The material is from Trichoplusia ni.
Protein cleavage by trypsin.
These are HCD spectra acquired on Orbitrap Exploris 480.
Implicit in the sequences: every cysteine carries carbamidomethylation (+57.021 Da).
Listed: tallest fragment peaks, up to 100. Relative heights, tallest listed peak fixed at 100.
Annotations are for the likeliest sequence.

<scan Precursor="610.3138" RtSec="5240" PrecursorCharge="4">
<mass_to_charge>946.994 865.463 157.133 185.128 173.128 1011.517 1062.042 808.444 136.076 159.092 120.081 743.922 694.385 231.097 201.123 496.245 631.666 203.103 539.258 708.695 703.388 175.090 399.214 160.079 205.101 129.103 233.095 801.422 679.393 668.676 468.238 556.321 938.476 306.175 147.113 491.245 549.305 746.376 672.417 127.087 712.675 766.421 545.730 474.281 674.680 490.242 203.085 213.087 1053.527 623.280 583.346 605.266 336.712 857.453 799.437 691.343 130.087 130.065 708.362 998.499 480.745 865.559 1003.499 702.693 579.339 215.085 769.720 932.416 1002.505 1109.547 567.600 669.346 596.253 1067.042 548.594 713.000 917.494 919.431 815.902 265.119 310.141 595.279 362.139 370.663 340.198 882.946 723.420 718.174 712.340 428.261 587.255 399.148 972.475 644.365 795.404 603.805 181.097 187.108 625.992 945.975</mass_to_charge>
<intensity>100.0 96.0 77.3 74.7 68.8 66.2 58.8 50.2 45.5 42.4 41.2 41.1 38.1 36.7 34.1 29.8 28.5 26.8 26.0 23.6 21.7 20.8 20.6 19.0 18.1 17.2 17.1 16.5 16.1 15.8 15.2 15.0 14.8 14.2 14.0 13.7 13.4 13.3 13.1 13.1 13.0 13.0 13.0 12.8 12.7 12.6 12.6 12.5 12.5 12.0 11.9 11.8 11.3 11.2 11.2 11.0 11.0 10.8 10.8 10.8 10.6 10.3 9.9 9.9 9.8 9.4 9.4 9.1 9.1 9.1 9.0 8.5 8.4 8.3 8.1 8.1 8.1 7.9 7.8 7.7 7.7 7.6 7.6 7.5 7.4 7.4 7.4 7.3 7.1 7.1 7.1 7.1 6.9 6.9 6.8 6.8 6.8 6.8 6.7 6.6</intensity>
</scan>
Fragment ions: 129.10: y1-H2O; 130.09: y1-NH3; 136.08: Imm-Y; 147.11: y1; 157.13: a2; 173.13: VT-CO internal; 175.09: AM-CO internal; 185.13: b2; 201.12: VT internal; 203.09: AM internal; 203.10: TE-CO internal; 205.10: MT-CO internal; 213.09: TE-H2O internal; 215.09: MT-H2O internal; 231.10: TE internal; 233.10: MT internal; 336.71: y5++; 362.14: MTE internal; 579.34: y9++; 631.67: y15+++; 672.42: y5; 674.68: y16+++; 694.39: y11++; 708.36: y17+++; 708.70: y17+++ iso1; 743.92: y12++; 799.44: y13-H2O++; 808.44: y13++; 865.46: y14++; 938.48: y15-NH3++; 946.99: y15++; 1002.51: y16-H2O++; 1011.52: y16++; 1053.53: y17-NH3++; 1062.04: y17++
Proposed sequence: LAMTEYNEVTERLSELRQQK
Reliability: firm, 99%
Alternative assignments: none
Modified residues: none
Error: -0.4 ppm
Explained intensity: 59%
Backbone bonds with an ion: 11 of 19
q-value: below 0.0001
Protein match: non-specific serine/threonine protein kinase (LOC113507599, A0A7E5WZD4)
Protein positions: 616-635
Species: Trichoplusia ni
Neutral mass: 2437.226 Da
Order not fixed by the main ion series: L1-A2, T10-E11, R12-E15, L16-Q19